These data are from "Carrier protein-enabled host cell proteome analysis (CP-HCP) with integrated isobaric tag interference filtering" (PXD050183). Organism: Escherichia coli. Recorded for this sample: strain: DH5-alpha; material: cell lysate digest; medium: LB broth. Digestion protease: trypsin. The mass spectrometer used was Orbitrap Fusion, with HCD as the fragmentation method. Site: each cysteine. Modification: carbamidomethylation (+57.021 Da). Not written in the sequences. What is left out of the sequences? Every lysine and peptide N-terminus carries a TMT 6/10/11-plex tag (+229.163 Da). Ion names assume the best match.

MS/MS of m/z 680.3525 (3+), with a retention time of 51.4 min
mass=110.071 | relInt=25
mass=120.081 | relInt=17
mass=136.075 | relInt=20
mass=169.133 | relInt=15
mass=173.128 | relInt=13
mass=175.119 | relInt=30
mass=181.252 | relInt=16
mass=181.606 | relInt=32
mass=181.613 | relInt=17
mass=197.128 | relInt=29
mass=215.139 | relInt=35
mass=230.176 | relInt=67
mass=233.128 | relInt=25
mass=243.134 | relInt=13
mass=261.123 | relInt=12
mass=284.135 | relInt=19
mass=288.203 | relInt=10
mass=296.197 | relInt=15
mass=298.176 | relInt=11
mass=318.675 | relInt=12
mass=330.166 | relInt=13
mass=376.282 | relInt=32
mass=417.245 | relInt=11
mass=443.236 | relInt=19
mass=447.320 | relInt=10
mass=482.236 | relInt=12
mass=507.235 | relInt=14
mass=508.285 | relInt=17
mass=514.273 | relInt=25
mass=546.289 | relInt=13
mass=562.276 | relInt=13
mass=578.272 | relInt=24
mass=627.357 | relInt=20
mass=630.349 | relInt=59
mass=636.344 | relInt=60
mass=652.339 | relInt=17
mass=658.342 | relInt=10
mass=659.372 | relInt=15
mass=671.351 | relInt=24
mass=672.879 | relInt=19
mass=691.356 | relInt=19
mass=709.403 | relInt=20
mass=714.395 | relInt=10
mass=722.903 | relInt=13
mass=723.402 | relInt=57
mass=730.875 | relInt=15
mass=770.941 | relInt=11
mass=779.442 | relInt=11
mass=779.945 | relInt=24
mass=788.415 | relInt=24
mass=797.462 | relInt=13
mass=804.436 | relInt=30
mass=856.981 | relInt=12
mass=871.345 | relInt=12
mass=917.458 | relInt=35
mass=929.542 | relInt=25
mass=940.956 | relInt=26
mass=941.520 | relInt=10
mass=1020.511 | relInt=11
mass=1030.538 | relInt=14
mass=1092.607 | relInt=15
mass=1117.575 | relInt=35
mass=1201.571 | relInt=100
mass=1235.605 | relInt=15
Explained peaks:
  175.119 y1
  507.235 y5
  578.272 y6
  691.356 y7
  508.285 b2
  636.344 b3
  804.436 b5
  1020.511 b7
  1235.605 b10
  120.081 immonium F
Likeliest peptide: FMQPASEGTGIIAGGAM[Oxidation]R [0.99]
Monoisotopic mass: 2038.0179 Da
Precursor error: +8.7 ppm
Explained intensity: 17%
Bond coverage: 9 of 17
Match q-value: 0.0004
Protein: Small ribosomal subunit protein uS5 (rpsE, P0A7W3)
Species: Escherichia coli
Measured neutral mass: 2038.036 Da